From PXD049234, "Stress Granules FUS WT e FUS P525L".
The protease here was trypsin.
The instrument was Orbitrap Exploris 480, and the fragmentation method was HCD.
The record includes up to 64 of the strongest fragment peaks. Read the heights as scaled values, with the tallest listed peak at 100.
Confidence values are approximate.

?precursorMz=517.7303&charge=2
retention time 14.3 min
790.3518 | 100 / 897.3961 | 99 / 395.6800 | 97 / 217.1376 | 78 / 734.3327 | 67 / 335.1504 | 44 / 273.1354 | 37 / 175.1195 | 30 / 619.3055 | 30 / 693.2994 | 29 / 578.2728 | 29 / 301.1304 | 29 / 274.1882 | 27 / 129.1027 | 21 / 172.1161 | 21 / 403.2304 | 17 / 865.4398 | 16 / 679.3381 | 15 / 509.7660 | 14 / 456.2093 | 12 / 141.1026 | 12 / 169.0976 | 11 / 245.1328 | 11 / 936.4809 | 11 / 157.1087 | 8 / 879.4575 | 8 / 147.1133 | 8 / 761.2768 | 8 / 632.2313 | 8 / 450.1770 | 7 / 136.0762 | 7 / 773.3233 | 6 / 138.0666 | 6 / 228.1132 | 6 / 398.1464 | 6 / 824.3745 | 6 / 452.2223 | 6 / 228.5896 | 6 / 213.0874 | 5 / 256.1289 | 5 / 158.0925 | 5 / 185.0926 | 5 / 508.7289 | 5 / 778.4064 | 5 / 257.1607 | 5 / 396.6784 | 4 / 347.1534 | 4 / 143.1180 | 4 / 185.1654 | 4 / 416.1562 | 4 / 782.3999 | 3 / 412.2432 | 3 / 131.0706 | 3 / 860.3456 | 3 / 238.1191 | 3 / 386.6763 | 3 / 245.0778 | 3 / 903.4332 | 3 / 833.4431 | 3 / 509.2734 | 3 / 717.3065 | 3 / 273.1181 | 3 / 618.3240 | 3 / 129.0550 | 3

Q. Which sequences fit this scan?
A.
1. HYDTDEVR: 0.99

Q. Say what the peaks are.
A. {"imm. Y": 136.08, "y_1-H2O": 157.11, "y_1-NH3": 158.09, "y_1": 175.12, "y_2-NH3": 257.16, "a_2": 273.14, "y_2": 274.19, "b_2": 301.13, "b_3-H2O": 398.15, "y_3": 403.23, "b_3": 416.16, "p-H2O^2": 508.73, "y_5": 619.31, "b_5": 632.23, "y_6-NH3": 717.31, "y_6": 734.33, "b_6": 761.28, "b_7": 860.35, "y_7": 897.40}
Probably co-isolated: MLPDKDC[Carbamidomethyl]R (2+), giving b_2 245.13, y_2 335.15, y_3 450.18, y_4 578.27, y_5 693.30, y_6 790.35, y_7 903.43